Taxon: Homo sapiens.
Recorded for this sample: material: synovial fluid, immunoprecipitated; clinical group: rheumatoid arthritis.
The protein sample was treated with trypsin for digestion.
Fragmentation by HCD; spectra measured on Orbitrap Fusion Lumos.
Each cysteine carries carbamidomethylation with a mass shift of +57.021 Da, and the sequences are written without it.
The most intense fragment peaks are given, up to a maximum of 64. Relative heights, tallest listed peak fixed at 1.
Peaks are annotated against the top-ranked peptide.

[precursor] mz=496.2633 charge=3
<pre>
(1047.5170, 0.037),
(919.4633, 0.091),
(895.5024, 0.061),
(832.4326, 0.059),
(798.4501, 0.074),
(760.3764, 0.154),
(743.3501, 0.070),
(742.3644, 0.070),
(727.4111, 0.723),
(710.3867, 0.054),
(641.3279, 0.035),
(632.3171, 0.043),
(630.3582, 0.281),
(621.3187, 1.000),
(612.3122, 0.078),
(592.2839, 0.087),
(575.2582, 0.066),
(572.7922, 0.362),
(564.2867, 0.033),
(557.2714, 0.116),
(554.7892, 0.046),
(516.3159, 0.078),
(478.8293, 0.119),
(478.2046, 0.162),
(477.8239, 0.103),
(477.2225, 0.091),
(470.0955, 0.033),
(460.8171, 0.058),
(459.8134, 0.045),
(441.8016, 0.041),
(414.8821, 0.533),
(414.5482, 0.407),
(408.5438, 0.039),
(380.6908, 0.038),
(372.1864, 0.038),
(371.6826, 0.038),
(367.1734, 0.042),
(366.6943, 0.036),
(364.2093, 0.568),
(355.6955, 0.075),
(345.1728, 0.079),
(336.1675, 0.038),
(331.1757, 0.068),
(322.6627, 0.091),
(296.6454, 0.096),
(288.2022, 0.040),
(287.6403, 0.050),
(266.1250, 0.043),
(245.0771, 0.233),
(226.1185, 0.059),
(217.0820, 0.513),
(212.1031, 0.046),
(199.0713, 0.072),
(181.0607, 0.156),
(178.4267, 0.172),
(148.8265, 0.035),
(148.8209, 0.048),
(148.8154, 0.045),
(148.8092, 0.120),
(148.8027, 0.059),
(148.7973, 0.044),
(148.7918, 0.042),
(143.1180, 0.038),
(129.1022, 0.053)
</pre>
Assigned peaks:
| m/z | ion |
|---|---|
| 288.2022 | y2 |
| 516.3159 | y4 |
| 630.3582 | y5 |
| 727.4111 | y6 |
| 364.2093 | y6(2+) |
| 798.4501 | y7 |
| 895.5024 | y8 |
| 367.1734 | b3 |
| 592.2839 | b5 |
| 296.6454 | b5(2+) |
| 345.1728 | b6(2+) |
| 760.3764 | b7 |
| 380.6908 | b7(2+) |
| 710.3867 | y6-NH3 |
| 355.6955 | y6-NH3(2+) |
| 212.1031 | b2-H2O |
| 477.2225 | b4-H2O |
| 478.2046 | b4-NH3 |
| 575.2582 | b5-NH3 |
| 287.6403 | b5-H2O(2+) |
| 336.1675 | b6-H2O(2+) |
| 742.3644 | b7-H2O |
| 743.3501 | b7-NH3 |
| 371.6826 | b7-H2O(2+) |
| 564.2867 | a5 |
Likeliest peptide: QTHQPPAPNS(fo)LIR
Chance of being right: 85%
Theoretical neutral mass: 1485.7688 Da
Precursor mass error: -0.5 ppm
Share of listed intensity explained: 37%
Bond coverage: 7 of 12
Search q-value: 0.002
Protein match: Complement C1q subcomponent subunit C (C1QC, P02747)